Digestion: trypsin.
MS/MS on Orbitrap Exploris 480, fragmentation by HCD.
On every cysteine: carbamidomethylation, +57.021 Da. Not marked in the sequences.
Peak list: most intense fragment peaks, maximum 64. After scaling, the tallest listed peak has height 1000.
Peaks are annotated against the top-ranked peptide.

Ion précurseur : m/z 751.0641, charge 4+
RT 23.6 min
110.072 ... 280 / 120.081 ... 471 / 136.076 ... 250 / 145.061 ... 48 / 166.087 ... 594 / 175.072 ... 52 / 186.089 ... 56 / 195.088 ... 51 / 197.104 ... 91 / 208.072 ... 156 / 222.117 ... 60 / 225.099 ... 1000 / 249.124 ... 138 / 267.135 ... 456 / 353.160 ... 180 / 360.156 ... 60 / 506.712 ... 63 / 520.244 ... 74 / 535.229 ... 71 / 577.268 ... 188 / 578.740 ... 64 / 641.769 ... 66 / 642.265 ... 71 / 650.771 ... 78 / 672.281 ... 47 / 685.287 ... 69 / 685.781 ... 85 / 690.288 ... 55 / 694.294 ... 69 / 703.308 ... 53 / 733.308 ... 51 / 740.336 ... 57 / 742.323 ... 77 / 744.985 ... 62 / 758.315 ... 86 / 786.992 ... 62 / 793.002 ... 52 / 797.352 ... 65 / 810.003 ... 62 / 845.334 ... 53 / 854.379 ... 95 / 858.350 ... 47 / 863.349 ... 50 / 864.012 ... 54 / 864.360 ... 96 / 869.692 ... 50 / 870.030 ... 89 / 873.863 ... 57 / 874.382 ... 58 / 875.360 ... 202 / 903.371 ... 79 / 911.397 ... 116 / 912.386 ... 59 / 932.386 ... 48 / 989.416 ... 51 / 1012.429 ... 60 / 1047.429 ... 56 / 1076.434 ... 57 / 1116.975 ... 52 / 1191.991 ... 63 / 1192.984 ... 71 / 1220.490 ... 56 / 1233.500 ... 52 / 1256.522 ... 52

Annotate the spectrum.
166.087 y1; 267.135 y2; 225.099 b2; 353.160 b3; 690.288 b6; 875.360 b8; 1012.429 b9; 506.712 b9^2; 535.229 b10^2; 578.740 b11^2; 650.771 b13^2; 694.294 b14^2; 758.315 b15^2; 873.863 b18^2; 869.692 b27^3; 912.386 b28^3; 249.124 y2-H2O; 672.281 b6-H2O; 858.350 b8-NH3; 641.769 b13-H2O^2; 642.265 b13-NH3^2; 685.287 b14-H2O^2; 685.781 b14-NH3^2; 197.104 a2; 145.061 internal GS; 175.072 internal SS; 186.089 internal GQ; 195.088 internal HG; 360.156 internal GSSQ; 110.072 immonium H; 120.081 immonium F; 136.076 immonium Y; 870.030 b27^3+i

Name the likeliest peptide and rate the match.
SHQSSYGQHGSGSSQSSGYGQHGSSSGQTF [near certain]

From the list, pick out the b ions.
b2, b3, b6, b8, b9, b10, b11, b13, b14, b15, b18, b27 and b28.

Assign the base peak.
The m/z 225.099 peak is b2, meaning the first 2 residues (SH), charge 1+.